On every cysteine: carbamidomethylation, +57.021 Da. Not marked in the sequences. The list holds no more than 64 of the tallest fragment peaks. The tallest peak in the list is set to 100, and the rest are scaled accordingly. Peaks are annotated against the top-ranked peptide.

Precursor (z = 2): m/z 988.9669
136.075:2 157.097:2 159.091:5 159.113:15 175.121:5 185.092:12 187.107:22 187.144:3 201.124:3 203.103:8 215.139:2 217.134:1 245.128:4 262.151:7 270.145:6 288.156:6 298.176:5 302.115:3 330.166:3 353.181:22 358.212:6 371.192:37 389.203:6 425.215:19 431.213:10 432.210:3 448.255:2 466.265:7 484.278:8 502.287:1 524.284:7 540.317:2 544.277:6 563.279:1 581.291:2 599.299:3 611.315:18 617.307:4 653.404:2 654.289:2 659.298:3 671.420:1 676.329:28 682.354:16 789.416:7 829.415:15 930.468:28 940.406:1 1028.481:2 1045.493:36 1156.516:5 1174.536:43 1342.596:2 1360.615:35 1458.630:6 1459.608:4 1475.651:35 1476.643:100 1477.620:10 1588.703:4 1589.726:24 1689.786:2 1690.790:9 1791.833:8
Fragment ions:
175.121,y_1 +R
262.151,y_2 +S
425.215,y_3 +Y
524.284,y_4 +V
611.315,y_5 +S
682.354,y_6 +A
829.415,y_7 +F
930.468,y_8 +T
1045.493,y_9 +D
1174.536,y_10 +E
1360.615,y_11 +W
1475.651,y_12 +D
1689.786,y_14 +TI
187.107,b_2 +SV
288.156,b_3 +T
389.203,b_4 +T
502.287,b_5 +I
617.307,b_6 +D
245.128,y_2-NH3
1028.481,y_9-NH3
1156.516,y_10-H2O
1342.596,y_11-H2O
1458.630,y_12-NH3
270.145,b_3-H2O
371.192,b_4-H2O
484.278,b_5-H2O
599.299,b_6-H2O
159.113,a_2
185.092,internal-TT-H2O
187.144,internal-TI-CO
201.124,internal-VT
203.103,internal-TT
215.139,internal-TI
302.115,internal-DW
330.166,internal-TID
431.213,internal-TTID
136.075,Imm-Y
159.091,Imm-W
Rank 1: SVTTIDWEDTFASVYSR
Posterior probability: 99%
Also possible: -
Modifications: none
Mass error: +1.5 ppm
Intensity explained: 63%
Organism: Sordaria macrospora
Precursor neutral mass: 1975.919 Da

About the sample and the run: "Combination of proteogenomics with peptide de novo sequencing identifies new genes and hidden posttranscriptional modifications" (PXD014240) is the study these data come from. The analysed material came from Sordaria macrospora. Conditions of this sample: strain: R19027 (wild type); genotype: wild type; genome: PRJNA391581; material: mycelium; time: 7 days; medium: BMM liquid medium; method: trypsin digestion, pH 8. Digestion protease: trypsin.